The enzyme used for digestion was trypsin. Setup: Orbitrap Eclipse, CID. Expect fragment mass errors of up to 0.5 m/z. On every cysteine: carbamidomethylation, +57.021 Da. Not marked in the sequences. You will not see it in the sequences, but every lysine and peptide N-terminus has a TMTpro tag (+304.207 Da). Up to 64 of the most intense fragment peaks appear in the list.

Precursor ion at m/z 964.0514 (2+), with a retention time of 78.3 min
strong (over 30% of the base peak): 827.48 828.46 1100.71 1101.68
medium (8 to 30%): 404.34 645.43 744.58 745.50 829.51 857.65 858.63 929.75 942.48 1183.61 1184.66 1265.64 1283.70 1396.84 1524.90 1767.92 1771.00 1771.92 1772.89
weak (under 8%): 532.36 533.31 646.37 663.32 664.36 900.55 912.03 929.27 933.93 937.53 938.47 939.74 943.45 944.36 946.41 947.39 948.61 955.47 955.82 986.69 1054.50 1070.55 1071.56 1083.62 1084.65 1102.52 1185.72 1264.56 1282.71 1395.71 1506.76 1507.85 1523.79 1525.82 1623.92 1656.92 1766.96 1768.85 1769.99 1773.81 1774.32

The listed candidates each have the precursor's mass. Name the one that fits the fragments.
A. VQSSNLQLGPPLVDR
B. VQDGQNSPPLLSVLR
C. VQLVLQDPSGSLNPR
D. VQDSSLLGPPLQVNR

C, i.e. VQLVLQDPSGSLNPR. Matched fragment ions of the b and y series: 5 for A, 5 for B, 13 for C and 4 for D.

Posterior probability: 0.99
Assigned peaks: 827.48 (y8), 942.48 (y9), 1070.55 (y10), 1183.61 (y11), 1282.71 (y12), 1395.71 (y13), 404.34 (b1), 532.36 (b2), 645.43 (b3), 744.58 (b4), 857.65 (b5), 1100.71 (b7), 1265.64 (y12-NH3), 1506.76 (y14-NH3), 1083.62 (b7-NH3), 1524.90 (b12-NH3), 646.37 (b3+i), 745.50 (b4+i), 1525.82 (b12-NH3+i)